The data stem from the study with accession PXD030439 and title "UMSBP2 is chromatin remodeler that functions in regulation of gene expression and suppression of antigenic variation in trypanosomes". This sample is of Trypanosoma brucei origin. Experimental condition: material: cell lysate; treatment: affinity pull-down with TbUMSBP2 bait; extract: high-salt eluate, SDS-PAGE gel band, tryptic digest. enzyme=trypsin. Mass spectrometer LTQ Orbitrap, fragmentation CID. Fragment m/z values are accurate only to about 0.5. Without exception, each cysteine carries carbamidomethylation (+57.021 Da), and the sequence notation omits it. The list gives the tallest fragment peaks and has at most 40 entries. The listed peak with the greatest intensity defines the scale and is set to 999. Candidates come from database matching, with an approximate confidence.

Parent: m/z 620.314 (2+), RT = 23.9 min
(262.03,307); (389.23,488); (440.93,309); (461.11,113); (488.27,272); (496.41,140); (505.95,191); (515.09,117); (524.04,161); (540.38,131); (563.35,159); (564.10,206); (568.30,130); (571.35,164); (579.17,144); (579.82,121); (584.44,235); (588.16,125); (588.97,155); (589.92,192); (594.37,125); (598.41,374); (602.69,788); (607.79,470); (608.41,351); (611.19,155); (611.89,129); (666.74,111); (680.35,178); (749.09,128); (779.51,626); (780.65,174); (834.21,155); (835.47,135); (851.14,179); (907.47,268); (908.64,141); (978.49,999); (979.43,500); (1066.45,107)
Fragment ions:
389.23: y3
488.27: y4
779.51: y6
907.47: y7
978.49: y8
563.35: y9 2+
262.03: b2
461.11: b4
834.21: b7-NH3
611.19: prec-H2O 2+
780.65: y6 isotope
908.64: y7 isotope
979.43: y8 isotope
Top candidate: NM[Oxidation]AQYQVTLR 0.99
Modified residues: oxidation on M2; Chemical formula: C52H86N16O17S; Monoisotopic mass: 1238.6078 Da; Share of listed intensity explained: 44%; Bond coverage: 6 of 9; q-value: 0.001; Measured neutral mass: 1238.613 Da